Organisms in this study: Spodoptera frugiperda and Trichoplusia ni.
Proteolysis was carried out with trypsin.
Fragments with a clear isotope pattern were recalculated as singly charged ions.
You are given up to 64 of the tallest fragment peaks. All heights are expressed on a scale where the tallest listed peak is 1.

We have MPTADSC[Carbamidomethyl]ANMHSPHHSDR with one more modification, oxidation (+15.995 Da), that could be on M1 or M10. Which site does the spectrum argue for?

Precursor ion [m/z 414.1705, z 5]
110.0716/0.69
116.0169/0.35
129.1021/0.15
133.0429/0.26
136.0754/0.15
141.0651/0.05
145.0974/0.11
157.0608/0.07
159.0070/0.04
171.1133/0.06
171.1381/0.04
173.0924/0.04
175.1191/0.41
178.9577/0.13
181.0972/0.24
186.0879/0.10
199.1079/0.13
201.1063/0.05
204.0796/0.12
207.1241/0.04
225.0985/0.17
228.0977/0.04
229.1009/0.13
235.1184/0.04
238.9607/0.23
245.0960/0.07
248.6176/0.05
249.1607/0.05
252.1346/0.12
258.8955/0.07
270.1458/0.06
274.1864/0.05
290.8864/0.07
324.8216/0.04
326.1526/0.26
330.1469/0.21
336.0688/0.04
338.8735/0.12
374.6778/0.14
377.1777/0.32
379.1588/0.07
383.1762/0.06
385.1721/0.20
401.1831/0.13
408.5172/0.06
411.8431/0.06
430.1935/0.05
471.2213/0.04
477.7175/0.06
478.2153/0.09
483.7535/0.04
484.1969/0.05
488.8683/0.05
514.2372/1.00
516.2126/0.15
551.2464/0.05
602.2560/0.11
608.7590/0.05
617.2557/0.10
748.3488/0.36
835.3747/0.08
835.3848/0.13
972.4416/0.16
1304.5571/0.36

The position is M10, as in MPTADSC[Carbamidomethyl]ANM[Oxidation]HSPHHSDR. Compatible with b3 at 330.1469, b5 at 516.2126 and y11 at 1304.5571: M10. Not compatible: M1.

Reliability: almost certain
Annotated peaks: 110.0716 [H immonium], 133.0429 [C(cam) immonium], 145.0974 [internal-TA-CO], 171.1133 [internal-PT-CO], 173.0924 [internal-TA], 175.1191 [y1], 181.0972 [internal-PT-H2O], 186.0879 [internal-AN], 199.1079 [internal-PT], 201.1063 [a2], 207.1241 [internal-PH-CO], 225.0985 [internal-HS], 229.1009 [b2], 235.1184 [internal-PH], 248.6176 [y4-H2O²⁺], 252.1346 [internal-PTA-H2O], 270.1458 [internal-PTA], 324.8216 [y8³⁺], 326.1526 [y5²⁺], 330.1469 [b3], 374.6778 [y6²⁺], 377.1777 [y3], 383.1762 [b4-H2O], 385.1721 [internal-PTAD], 401.1831 [b4], 411.8431 [y10³⁺], 477.7175 [y8-H2O²⁺], 478.2153 [y8-NH3²⁺], 488.8683 [y12³⁺], 514.2372 [y4], 516.2126 [b5], 748.3488 [y6], 835.3848 [y7], 972.4416 [y8], 1304.5571 [y11]